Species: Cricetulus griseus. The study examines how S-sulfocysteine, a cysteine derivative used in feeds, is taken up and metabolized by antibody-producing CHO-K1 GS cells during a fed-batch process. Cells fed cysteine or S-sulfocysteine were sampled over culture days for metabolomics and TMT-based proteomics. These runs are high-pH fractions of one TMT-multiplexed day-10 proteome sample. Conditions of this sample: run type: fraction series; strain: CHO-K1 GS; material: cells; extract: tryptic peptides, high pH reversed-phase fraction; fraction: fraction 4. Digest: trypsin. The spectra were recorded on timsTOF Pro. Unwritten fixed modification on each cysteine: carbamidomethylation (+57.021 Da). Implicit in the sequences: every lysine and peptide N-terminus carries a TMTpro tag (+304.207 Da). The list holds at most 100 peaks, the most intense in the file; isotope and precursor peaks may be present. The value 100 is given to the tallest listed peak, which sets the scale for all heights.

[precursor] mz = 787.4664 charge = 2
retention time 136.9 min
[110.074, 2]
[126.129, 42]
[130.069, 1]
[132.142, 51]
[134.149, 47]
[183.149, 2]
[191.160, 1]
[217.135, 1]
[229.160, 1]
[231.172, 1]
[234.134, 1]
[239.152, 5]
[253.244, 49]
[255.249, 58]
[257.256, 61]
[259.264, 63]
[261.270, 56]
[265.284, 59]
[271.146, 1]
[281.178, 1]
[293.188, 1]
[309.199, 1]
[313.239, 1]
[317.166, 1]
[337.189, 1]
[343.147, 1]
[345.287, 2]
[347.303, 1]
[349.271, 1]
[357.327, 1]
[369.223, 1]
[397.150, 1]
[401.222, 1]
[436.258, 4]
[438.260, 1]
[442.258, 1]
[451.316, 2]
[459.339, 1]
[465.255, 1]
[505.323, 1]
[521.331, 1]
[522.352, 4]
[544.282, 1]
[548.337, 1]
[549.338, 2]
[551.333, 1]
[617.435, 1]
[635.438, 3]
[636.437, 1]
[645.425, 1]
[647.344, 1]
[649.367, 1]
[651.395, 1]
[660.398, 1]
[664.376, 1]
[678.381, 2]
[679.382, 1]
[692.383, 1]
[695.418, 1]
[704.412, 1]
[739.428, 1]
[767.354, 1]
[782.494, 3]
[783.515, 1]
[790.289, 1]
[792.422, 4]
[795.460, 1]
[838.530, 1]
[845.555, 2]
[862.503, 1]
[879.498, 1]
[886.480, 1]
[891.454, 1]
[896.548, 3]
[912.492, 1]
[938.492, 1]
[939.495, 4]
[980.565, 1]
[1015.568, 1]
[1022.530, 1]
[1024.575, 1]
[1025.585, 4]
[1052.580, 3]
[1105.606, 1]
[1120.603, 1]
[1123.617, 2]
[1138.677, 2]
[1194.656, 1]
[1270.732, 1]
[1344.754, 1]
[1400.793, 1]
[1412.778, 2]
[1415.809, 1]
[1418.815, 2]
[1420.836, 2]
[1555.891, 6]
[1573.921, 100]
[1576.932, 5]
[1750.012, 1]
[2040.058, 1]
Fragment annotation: precursor (1573.921); tag reporter (132.142); tag reporter (134.149); tag reporter (126.129); y2 (522.352); b4 (792.422); b1 (436.258); y6 (1025.585); b5 (939.495); y3 (635.438); y4 (782.494); b6 (1052.580); y5 (896.548); b3 (678.381); b2 (549.338); y1 (451.316); b7 (1123.617); y7 (1138.677); b3 M+1 (679.382); y2-NH3 (505.323); a6 (1024.575); b7-H2O (1105.606); y3 M+1 (636.437)
Likeliest peptide: MLENFLAK
Match confidence: fairly confident, 90%
Chemical formula: C60[13C]14H122N12[15N]4O18S | Calculated monoisotopic mass: 1572.9195 Da | Share of listed intensity explained: 40% | Cleavages seen: 7 of 7 | Neutral mass: 1572.918 Da | Stretches of unproven order: none